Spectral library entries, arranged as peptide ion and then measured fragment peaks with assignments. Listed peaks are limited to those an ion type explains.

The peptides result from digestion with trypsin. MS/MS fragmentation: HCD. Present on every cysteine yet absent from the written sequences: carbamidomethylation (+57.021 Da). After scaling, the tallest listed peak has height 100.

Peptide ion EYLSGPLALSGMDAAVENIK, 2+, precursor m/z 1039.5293
183.149=8 (internal PL-CO)
211.144=7 (internal PL)
242.113=5 (internal SGP)
265.118=24 (a2)
268.165=4 (internal GPL)
275.102=7 (b2-H2O)
282.181=9 (internal PLA)
293.113=31 (b2)
339.202=6 (internal GPLA)
355.197=7 (internal LSGP)
374.239=13 (y3)
388.186=8 (b3-H2O)
406.197=6 (b3)
475.218=6 (b4-H2O)
485.271=4 (y4-H2O)
503.282=23 (y4)
532.240=6 (b5-H2O)
539.318=13 (internal PLALSG)
602.350=17 (y5)
629.292=5 (b6-H2O)
647.302=4 (b6)
673.387=12 (y6)
742.376=8 (b7-H2O)
744.424=18 (y7)
764.905=10 (y15++)
813.413=10 (b8-H2O)
831.423=11 (b8)
859.451=14 (y8)
944.507=4 (b9)
990.491=10 (y9)
1047.513=48 (y10)
1134.544=100 (y11)
1247.627=80 (y12)
1318.664=48 (y13)
1431.748=6 (y14)
1528.800=30 (y15)
1585.821=21 (y16)
1672.854=19 (y17)
Conf.: 99%

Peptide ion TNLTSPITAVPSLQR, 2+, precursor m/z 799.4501
175.119=3 (y1)
183.149=3 (internal PI-CO)
188.103=1 (a2)
211.144=2 (internal PI)
215.139=3 (internal LT)
216.098=40 (b2)
228.134=2 (internal NL)
284.160=4 (internal VPS)
298.176=1 (internal SPI)
301.187=2 (a3)
303.177=2 (y2)
311.171=4 (b3-H2O)
312.155=1 (b3-NH3)
312.192=2 (internal PIT)
329.182=17 (b3)
383.229=3 (internal PITA)
412.219=7 (b4-H2O)
413.203=2 (b4-NH3)
430.230=6 (b4)
482.297=3 (internal PITAV)
499.251=9 (b5-H2O)
500.234=1 (b5-NH3)
503.294=1 (y4)
517.262=4 (b5)
541.322=3 (y10++)
583.320=4 (y5-NH3)
600.346=48 (y5)
699.415=14 (y6)
770.452=15 (y7)
871.499=27 (y8)
881.473=1 (b9-H2O)
984.583=6 (y9)
1064.617=1 (y10-NH3)
1081.636=100 (y10)
1150.657=1 (y11-H2O)
1168.668=38 (y11)
1269.715=27 (y12)
1382.799=3 (y13)
Conf.: 99%

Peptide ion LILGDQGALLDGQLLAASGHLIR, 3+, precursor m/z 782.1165
175.119=13 (y1)
199.180=84 (a2)
227.175=62 (b2)
286.139=10 (internal LGD)
288.203=6 (y2)
301.114=11 (internal GDQ)
340.259=7 (b3)
401.287=6 (y3)
414.198=12 (internal LGDQ)
595.366=14 (y5)
640.366=6 (b6)
675.877=10 (y13++)
682.399=32 (y6)
732.419=14 (y14++)
753.436=51 (y7)
768.424=17 (b8)
788.961=13 (y15++)
824.473=100 (y8)
852.990=18 (y17++)
881.508=16 (b9)
908.509=7 (y18-NH3++)
917.020=6 (y18++)
937.556=63 (y9)
1003.043=16 (y20++)
1050.640=30 (y10)
1059.585=20 (y21++)
1178.697=6 (y11)
1235.718=30 (y12)
1294.696=13 (b13)
1350.745=33 (y13)
1463.828=23 (y14)
1576.910=10 (y15)
Conf.: 99%

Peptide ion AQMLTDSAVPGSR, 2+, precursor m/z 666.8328
155.081=2 (internal PG)
172.108=2 (a2)
175.119=4 (y1)
183.076=19 (b2-NH3)
200.103=74 (b2)
217.082=1 (internal TD)
217.137=8 (internal ML-CO)
245.132=5 (internal ML)
260.106=1 (internal QM)
314.117=4 (b3-NH3)
319.172=2 (y3)
328.169=2 (internal MLT-H2O)
331.143=35 (b3)
346.179=3 (internal MLT)
373.191=2 (internal QML)
399.199=9 (y4-NH3)
416.225=85 (y4)
427.201=2 (b4-NH3)
444.227=3 (b4)
461.206=2 (internal MLTD)
515.293=13 (y5)
527.264=1 (b5-H2O)
545.275=2 (b5)
558.278=3 (y11-H2O++)
586.330=10 (y6)
622.307=3 (y12-H2O++)
673.362=38 (y7)
747.333=1 (b7)
788.389=39 (y8)
800.360=2 (b8-H2O)
818.371=3 (b8)
871.427=4 (y9-H2O)
889.436=100 (y9)
899.425=2 (b9-H2O)
917.438=2 (b9)
984.510=3 (y10-H2O)
1002.519=53 (y10)
1115.547=4 (y11-H2O)
1133.559=63 (y11)
1244.589=2 (y12-NH3)
Conf.: 99%

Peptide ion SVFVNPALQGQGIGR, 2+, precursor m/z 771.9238
159.113=6 (a2)
175.119=3 (y1)
187.107=13 (b2)
212.103=2 (internal NP)
219.149=10 (internal VF-CO)
228.134=2 (internal GIG)
232.140=5 (y2)
247.144=9 (internal VF)
283.140=2 (internal NPA)
316.165=2 (b3-H2O)
334.176=33 (b3)
361.187=9 (internal FVN)
402.246=6 (y4)
405.249=4 (a4)
410.240=2 (internal PALQ)
433.244=6 (b4)
498.783=10 (y10++)
529.276=2 (b5-H2O)
547.287=2 (b5)
555.804=2 (y11++)
587.326=14 (y6)
698.356=3 (b7-NH3)
715.384=14 (b7)
828.468=13 (b8)
899.505=10 (y9)
979.531=4 (y10-NH3)
996.557=100 (y10)
1093.576=3 (y11-NH3)
1110.600=49 (y11)
1209.668=12 (y12)
1356.736=6 (y13)
Conf.: 99%

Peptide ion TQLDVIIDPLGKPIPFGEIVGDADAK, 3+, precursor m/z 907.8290
212.103=13 (b2-H2O)
218.150=26 (y2)
230.113=100 (b2)
326.171=23 (b3-NH3)
328.186=25 (internal LDV)
343.197=23 (b3)
396.260=23 (internal PLGK)
441.197=15 (b4-NH3)
458.223=28 (b4)
539.281=20 (b5-H2O)
557.293=35 (b5)
576.263=24 (y6)
606.396=30 (internal PLGKPI)
609.803=22 (y12++)
675.328=13 (y7)
912.497=97 (y18++)
970.011=28 (y19++)
974.473=17 (y10)
1026.551=38 (y20++)
1083.094=35 (y21++)
1121.551=15 (y11)
1190.138=26 (y23++)
1218.598=75 (y12)
1246.680=31 (y24++)
1247.185=87 (y24++ isotope)
1428.734=90 (y14)
Conf.: 99%